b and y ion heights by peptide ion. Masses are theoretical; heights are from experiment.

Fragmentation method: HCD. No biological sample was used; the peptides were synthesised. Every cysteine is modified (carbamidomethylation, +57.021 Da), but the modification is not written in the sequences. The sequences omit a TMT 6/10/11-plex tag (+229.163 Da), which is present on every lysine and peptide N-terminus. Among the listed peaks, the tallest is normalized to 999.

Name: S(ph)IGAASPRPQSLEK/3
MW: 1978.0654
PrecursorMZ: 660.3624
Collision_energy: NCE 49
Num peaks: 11
376.276 999 y1
397.169 300 b1
505.318 440 y2
567.274 90 b3
592.353 40 y8 2+
618.402 170 y3
638.311 140 b4
705.434 300 y4
709.348 40 b5
833.493 60 y5
930.546 220 y6

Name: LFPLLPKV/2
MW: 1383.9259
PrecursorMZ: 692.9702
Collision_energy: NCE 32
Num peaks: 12
343.254 669 b1
448.313 30 y6 2+
490.323 999 b2
521.847 80 y7 2+
572.397 929 y3
634.431 210 b7 2+
685.481 170 y4
700.460 180 b4
798.565 70 y5
813.544 460 b5
895.618 969 y6
1042.686 450 y7

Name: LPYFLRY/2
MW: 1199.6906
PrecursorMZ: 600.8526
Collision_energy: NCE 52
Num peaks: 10
182.081 20 y1
338.182 60 y2
343.254 999 b1
440.307 200 b2
451.266 20 y3
598.335 80 y4
603.370 270 b3
750.439 30 b4
761.398 20 y5
858.451 40 y6

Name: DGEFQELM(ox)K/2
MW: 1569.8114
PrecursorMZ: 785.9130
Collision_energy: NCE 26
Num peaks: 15
345.197 999 b1
376.276 280 y1
402.219 50 b2
523.311 100 y2
531.261 330 b3
636.395 210 y3
678.330 130 b4
765.438 100 y4
806.388 170 b5
893.496 90 y5
935.431 350 b6
1040.565 160 y6
1048.515 190 b7
1195.550 130 b8
1226.629 480 y8

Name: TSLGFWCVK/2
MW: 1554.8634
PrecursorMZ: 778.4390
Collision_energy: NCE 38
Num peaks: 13
331.218 330 b1
376.276 999 y1
418.250 330 b2
475.344 270 y2
531.334 260 b3
588.355 390 b4
635.375 420 y3
735.424 370 b5
821.454 260 y4
921.503 280 b6
968.523 130 y5
1025.544 280 y6
1081.534 200 b7

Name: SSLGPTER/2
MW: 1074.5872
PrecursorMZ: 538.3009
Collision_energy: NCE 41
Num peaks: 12
175.119 999 y1
304.162 90 y2
317.202 140 b1
404.234 180 b2
502.262 50 y4
517.318 220 b3
559.283 150 y5
574.340 809 b4
672.367 70 y6
759.400 120 y7
772.440 80 b6
901.483 190 b7